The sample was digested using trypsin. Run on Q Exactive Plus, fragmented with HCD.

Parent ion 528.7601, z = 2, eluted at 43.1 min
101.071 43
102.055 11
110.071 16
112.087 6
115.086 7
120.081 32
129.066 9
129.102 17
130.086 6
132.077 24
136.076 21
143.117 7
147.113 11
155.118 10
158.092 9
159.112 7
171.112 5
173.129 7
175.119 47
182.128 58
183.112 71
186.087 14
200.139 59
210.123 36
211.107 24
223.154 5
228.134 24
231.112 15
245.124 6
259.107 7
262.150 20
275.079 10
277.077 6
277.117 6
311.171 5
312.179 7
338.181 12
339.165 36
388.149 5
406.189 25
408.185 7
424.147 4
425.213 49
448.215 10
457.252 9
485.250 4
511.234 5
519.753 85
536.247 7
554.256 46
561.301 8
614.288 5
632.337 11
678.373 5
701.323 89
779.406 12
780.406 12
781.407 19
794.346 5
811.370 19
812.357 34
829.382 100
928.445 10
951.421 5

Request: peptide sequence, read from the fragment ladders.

The precursor has m/z 528.7601 and charge 2+, which gives a neutral mass of 1055.506 Da.

We read the y series from the C-terminus, starting from water plus a proton (19.018):
y1 175.119: +156.101 = R
y2 262.150: +87.031 = S
y3 425.213: +163.063 = Y
y4 554.256: +129.043 = E
y5 701.323: +147.067 = F
y6 829.382: +128.059 = Q
y7 928.445: +99.063 = V
The whole peptide (MH+) lies 128.07 above the last y ion, matching Q

Match = QVQFEYSR, mass (calc.) = 1055.504 Da.

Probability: 0.99
Identified fragments:
ion	m/z
y1	175.12
y2	262.15
y3	425.21
y4	554.26
y5	701.32
y6	829.38
y7	928.45
b2	228.13
y1-NH3	158.09
y2-NH3	245.12
y3-NH3	408.19
y4-H2O	536.25
y6-H2O	811.37
y6-NH3	812.36
y6-H2O++	406.19
b2-H2O	210.12
b2-NH3	211.11
b3-H2O	338.18
b3-NH3	339.17
b4-H2O	485.25
b5-H2O	614.29
a1	101.07
a2	200.14
prec-H2O++	519.75
int. FE-H2O	259.11
int. FE	277.12
imm. E	102.06
imm. R-NH3	112.09
imm. F	120.08
imm. Y	136.08